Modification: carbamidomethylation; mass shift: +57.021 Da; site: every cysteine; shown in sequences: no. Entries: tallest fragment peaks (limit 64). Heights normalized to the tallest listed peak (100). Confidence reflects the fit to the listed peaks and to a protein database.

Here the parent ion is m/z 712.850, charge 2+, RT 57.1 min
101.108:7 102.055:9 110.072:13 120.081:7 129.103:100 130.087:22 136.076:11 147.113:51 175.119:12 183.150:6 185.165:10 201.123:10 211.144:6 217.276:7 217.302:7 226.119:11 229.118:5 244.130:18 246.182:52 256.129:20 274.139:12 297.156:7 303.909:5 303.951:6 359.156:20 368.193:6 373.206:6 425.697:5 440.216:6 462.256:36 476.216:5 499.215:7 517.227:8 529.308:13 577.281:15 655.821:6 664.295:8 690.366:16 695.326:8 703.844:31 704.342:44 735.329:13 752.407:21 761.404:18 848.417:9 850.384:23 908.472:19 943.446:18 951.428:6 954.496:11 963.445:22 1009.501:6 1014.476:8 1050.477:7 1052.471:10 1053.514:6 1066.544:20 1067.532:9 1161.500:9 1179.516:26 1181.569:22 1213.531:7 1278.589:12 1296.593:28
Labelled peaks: 147.113 = y1 +K; 246.182 = y2 +V; 462.256 = y4 +SE; 577.281 = y5 +D; 690.366 = y6 +L; 761.404 = y7 +A; 908.472 = y8 +F; 1066.544 = y10 +GT; 1181.569 = y11 +D; 1296.593 = y12 +D; 244.130 = b2 +KD; 359.156 = b3 +D; 517.227 = b5 +GT; 664.295 = b6 +F; 735.329 = b7 +A; 848.417 = b8 +L; 963.445 = b9 +D; 1050.477 = b10 +S; 1179.516 = b11 +E; 1278.589 = b12 +V; 129.103 = y1-H2O; 130.087 = y1-NH3; 226.119 = b2-H2O; 499.215 = b5-H2O; 1161.500 = b11-H2O; 101.108 = a1; 703.844 = p-H2O²⁺; 704.342 = p-NH3²⁺; 201.123 = internal-LD-CO; 229.118 = internal-LD; 102.055 = imm E; 120.081 = imm F
Candidate peptides:
- KDDGTFALDSEVK - firm
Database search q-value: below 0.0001

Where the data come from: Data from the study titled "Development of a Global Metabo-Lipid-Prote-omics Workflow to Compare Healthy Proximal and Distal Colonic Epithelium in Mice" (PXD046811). The biological material was derived from Mus musculus. Sample conditions: genotype: wild type; health: healthy. The peptides come from proteins digested with trypsin. The fragmentation method was HCD, and the measurements were made on Q Exactive HF-X.